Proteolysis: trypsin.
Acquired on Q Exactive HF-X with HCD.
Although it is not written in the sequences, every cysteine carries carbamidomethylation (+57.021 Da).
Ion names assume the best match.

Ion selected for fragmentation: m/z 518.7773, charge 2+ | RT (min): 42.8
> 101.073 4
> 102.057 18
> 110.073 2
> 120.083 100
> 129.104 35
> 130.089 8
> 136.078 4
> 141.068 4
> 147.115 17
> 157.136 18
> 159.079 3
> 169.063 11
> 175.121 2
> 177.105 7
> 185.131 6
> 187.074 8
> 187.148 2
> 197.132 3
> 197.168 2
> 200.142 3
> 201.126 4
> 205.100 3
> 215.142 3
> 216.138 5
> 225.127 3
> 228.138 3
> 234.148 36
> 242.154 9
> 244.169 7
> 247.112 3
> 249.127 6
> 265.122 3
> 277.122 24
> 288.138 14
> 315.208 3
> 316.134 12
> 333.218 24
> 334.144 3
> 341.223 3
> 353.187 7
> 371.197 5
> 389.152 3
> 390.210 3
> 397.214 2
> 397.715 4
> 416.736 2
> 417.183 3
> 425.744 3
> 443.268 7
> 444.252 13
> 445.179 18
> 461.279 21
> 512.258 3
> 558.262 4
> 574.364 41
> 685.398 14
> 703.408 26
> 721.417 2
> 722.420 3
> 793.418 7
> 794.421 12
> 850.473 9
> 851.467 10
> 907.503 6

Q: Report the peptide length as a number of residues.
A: 9 residues.

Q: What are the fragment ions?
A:
101.073 imm(Q)
102.057 a1
120.083 imm(F)
129.104 y1-H2O
130.089 y1-NH3
147.115 y1
159.079 a2
169.063 b2-H2O
177.105 int(GF-CO)
187.074 b2
200.142 int(QV-CO)
205.100 int(GF)
216.138 y2-H2O
228.138 int(QV)
234.148 y2
242.154 int(LQ)
249.127 int(FE-CO)
277.122 int(FE)
315.208 y3-H2O
316.134 b3-H2O
333.218 y3
334.144 b3
341.223 int(LQV)
353.187 int(ELQ-H2O)
371.197 int(ELQ)
390.210 int(FEL)
416.736 y7-H2O++
425.744 y7++
443.268 y4-H2O
444.252 y4-NH3
445.179 b4-H2O
461.279 y4
558.262 b5-H2O
574.364 y5
685.398 y6-H2O
703.408 y6
850.473 y7
907.503 y8

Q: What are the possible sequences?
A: EGFELQVSK
Chance of being right: 0.99

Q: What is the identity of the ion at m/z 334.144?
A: The peak at m/z 334.144 is the ion b3, which here means the first 3 residues (EGF), charge 1+.